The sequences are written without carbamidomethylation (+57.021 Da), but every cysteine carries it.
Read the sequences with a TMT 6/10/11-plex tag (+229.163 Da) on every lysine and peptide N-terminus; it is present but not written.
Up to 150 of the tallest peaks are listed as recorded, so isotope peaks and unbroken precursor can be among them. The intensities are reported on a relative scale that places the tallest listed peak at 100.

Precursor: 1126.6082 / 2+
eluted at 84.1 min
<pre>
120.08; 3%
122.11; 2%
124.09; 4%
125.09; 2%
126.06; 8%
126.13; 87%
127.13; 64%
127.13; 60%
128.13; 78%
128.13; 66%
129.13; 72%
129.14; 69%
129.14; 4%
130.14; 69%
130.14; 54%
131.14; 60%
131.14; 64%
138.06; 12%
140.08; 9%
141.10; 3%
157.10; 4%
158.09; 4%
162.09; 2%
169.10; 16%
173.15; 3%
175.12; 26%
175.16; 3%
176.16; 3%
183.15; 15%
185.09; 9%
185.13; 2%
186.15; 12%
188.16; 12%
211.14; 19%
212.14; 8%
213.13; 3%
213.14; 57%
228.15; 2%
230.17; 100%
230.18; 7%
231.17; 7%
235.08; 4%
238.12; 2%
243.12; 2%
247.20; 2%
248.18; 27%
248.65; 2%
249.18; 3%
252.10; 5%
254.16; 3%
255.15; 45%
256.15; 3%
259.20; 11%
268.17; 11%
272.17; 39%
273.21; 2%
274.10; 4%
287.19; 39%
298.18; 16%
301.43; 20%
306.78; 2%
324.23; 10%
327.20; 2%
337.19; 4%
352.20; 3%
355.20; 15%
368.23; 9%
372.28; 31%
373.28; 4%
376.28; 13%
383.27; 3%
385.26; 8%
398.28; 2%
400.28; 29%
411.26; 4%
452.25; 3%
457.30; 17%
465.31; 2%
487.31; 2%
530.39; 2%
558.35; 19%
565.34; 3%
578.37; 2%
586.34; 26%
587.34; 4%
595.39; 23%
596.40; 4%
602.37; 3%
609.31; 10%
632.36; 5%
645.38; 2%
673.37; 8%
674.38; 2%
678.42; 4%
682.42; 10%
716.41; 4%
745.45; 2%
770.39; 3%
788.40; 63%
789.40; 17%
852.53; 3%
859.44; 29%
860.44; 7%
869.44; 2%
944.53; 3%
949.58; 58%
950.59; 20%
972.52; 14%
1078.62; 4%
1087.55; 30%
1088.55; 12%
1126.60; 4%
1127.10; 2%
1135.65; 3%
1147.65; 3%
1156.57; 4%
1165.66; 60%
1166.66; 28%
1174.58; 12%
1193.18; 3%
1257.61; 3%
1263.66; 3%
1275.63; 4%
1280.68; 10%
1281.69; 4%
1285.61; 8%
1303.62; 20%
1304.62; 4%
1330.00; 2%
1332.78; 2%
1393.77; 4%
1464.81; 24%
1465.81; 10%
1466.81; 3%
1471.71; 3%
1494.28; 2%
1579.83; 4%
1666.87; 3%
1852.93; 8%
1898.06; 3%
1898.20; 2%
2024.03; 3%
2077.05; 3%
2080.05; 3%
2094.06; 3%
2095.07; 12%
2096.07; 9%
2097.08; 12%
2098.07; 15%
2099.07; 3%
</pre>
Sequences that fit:
1) GLGESDALDSEPAVSPLLPR 0.99
Modifications: only the fixed ones
Elemental formula: C95[13C]4H163N24[15N]O34
Monoisotopic mass: 2251.1899 Da
Precursor mass error: +5.3 ppm
From protein: Tyrosine-protein kinase ABL1 (Abl1, P00520)
Labelled peaks: 175.12 y1, 272.17 y2, 385.26 y3, 595.39 y5, 682.42 y6, 852.53 y8, 949.58 y9, 1078.62 y10, 1165.66 y11, 1280.68 y12, 1393.77 y13, 1464.81 y14, 1579.83 y15, 1666.87 y16, 1852.93 y18, 287.19 b1, 400.28 b2, 457.30 b3, 586.34 b4, 673.37 b5, 788.40 b6, 859.44 b7, 972.52 b8, 1087.55 b9, 1174.58 b10, 1303.62 b11, 1471.71 b13, 158.09 y1-17, 254.16 y2-18, 255.15 y2-17, 368.23 y3-17, 578.37 y5-17, 1147.65 y11-18, 1263.66 y12-17, 770.39 b6-18, 1156.57 b10-18, 1285.61 b11-18, 259.20 a1, 372.28 a2, 558.35 a4, 645.38 a5, 944.53 a8, 1275.63 a11, 1126.60 prec^2+, 141.10 PA-28 internal, 157.10 SP-28 internal, 169.10 PA internal, 183.15 PL-28 internal, 185.09 SP internal, 185.13 AL internal, 211.14 PL internal, 268.17 PAV internal, 274.10 GES internal, 298.18 SPL internal, 324.23 PLL internal, 355.20 PAVS internal, 411.26 SPLL internal, 452.25 PAVSP internal, 565.34 PAVSPL internal, 230.17 tag ion, 126.13 reporter, 127.13 reporter, 127.13 reporter, 128.13 reporter, 128.13 reporter, 129.13 reporter, 129.14 reporter, 129.14 reporter, 130.14 reporter, 130.14 reporter, 131.14 reporter, 131.14 reporter, 231.17 tag ion isotope, 256.15 y2-17 isotope, 373.28 a2 isotope, 587.34 b4 isotope, 596.40 y5 isotope, 674.38 b5 isotope, 789.40 b6 isotope, 860.44 b7 isotope, 950.59 y9 isotope, 1088.55 b9 isotope, 1127.10 prec^2+ isotope, 1166.66 y11 isotope, 1281.69 y12 isotope, 1304.62 b11 isotope, 1465.81 y14 isotope, 1466.81 y14 2nd isotope

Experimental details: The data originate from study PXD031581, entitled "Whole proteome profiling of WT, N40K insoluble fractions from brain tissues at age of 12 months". The sample was prepared from Mus musculus. Recorded for this sample: run type: fraction series; material: hippocampus; time: 12 months of age; extract: RIPA-insoluble fraction (8 M urea, 2% SDS); tmt mix: wild type and N40K transgenic; fraction: 33. Protein cleavage by trypsin. The mass spectrometer used was Q Exactive HF, with HCD as the fragmentation method.